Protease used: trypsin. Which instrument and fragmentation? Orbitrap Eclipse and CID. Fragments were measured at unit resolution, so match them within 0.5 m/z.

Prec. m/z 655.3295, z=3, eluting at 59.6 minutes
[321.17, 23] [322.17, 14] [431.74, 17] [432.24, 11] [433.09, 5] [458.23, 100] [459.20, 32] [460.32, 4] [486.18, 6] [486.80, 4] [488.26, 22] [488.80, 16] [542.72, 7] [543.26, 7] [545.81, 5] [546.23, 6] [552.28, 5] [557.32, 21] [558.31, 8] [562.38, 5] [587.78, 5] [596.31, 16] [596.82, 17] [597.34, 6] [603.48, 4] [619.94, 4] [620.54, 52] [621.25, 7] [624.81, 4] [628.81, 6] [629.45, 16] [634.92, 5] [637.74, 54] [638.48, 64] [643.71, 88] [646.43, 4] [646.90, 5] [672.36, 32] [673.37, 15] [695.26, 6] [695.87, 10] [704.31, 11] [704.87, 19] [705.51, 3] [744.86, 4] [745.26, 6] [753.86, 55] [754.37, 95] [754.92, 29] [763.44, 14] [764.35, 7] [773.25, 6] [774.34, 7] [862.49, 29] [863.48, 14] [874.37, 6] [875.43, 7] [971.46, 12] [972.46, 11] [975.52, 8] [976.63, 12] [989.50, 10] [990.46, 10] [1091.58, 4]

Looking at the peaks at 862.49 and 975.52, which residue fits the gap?
The two peaks differ by 113.03; this matches leucine or isoleucine (L/I), residue mass 113.08.

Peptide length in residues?
15 residues long.

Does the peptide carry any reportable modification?
Yes. Modification list: a TMTpro tag on the N-terminus.

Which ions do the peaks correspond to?
y4: 458.23
y5: 557.32
y6: 672.36
y8: 874.37
y9: 989.50
b4: 763.44
b5: 862.49
b6: 975.52
b6(2+): 488.26
b7(2+): 545.81
b8(2+): 596.31
b9(2+): 646.90
b10(2+): 704.31
b11(2+): 754.37
y9-18: 971.46
b9-18(2+): 637.74
b11-18(2+): 744.86
y4 M+1: 459.20
y5 M+1: 558.31
y6 M+1: 673.37
b4 M+1: 764.35
b5 M+1: 863.48

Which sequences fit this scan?
* (+304.21)-EEAEVIDTTDVPADR (confidence 99%)

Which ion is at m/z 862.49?
The signal at m/z 862.49 corresponds to b5, namely the first 5 residues (EEAEV), charge 1+.

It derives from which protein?
ATP/GTP binding protein (KY5_7890c, A0A291QMX5), residues 148 to 162.

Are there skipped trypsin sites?
No missed cleavages.